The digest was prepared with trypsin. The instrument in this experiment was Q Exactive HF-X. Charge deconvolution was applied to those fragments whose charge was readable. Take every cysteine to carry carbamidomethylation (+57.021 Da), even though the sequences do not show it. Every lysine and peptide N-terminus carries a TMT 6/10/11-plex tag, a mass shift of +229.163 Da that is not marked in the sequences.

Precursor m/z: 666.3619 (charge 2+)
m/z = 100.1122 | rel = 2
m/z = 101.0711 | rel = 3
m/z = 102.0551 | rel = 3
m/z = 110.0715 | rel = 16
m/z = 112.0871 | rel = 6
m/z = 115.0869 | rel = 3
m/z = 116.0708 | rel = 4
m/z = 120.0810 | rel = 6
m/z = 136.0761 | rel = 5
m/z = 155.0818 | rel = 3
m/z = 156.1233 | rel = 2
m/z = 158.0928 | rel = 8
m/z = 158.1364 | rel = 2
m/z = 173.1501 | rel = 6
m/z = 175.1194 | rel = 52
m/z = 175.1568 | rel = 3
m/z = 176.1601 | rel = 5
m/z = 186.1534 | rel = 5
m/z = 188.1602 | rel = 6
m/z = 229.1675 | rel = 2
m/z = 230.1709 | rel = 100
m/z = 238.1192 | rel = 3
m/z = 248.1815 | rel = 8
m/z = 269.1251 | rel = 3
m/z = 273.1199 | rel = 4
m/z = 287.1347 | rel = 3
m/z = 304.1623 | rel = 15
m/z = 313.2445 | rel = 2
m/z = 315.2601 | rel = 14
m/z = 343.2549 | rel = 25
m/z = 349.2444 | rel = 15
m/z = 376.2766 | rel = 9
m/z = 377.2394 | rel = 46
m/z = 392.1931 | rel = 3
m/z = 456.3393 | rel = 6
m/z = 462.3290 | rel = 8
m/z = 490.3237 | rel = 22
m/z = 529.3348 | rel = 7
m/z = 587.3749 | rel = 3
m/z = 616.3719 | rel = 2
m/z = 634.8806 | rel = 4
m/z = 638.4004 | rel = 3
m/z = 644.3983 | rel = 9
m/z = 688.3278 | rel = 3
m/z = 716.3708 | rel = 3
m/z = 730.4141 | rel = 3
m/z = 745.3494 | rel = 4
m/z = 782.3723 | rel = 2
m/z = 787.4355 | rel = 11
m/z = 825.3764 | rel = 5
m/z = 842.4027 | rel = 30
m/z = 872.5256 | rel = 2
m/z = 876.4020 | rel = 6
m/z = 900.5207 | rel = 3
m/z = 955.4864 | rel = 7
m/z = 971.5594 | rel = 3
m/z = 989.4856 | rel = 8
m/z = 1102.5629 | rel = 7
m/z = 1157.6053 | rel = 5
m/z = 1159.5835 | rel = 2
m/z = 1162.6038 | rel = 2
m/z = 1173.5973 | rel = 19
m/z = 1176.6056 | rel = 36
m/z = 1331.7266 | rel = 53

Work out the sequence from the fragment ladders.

The precursor has m/z 666.3619 and charge 2+, which gives a neutral mass of 1330.709 Da.

Stepping through the y ions from the C-terminus, beginning from water plus a proton (19.018):
y1 175.1194: +156.1016 = R
y2 304.1623: +129.0429 = E
y? 688.3278: +384.1655 = a stretch of undetermined residues
y? 745.3494: +57.0216 = G
y? 842.4027: +97.0533 = P
y? 955.4864: +113.0837 = L/I
Beyond the last y ion, up to the whole peptide (MH+): 376.23 = F with the terminal +229.16

b ions, from the N-terminus, starting at a proton (1.007):
b1 377.2394: +376.2321 = F with the terminal +229.16
b2 490.3237: +113.0843 = L/I
b3 587.3749: +97.0512 = P
b4 644.3983: +57.0234 = G
b? 1157.6053: +513.2070 = a stretch of undetermined residues
Remainder from the last b ion to MH+ minus water: 156.10 = R

From these steps alone: FLPG[384.1655 Da]ER. Each L may be isoleucine.

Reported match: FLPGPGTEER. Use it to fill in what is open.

384.1655 = PGTE (calculated 384.164)
Peptide mass: 1330.708 Da (calculated).

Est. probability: 0.99
Peak annotations: immonium E = 102.0551, immonium R-NH3 = 112.0871, immonium F = 120.0810, y1-NH3 = 158.0928, y1 = 175.1194, whole tag = 230.1709, y2-NH3 = 287.1347, y2 = 304.1623, a1 = 349.2444, b1 = 377.2394, a2 = 462.3290, b2 = 490.3237, b3 = 587.3749, b4 = 644.3983, y6 = 688.3278, y7 = 745.3494, y8-NH3 = 825.3764, y8 = 842.4027, y9 = 955.4864, b9 = 1157.6053, prec = 1331.7266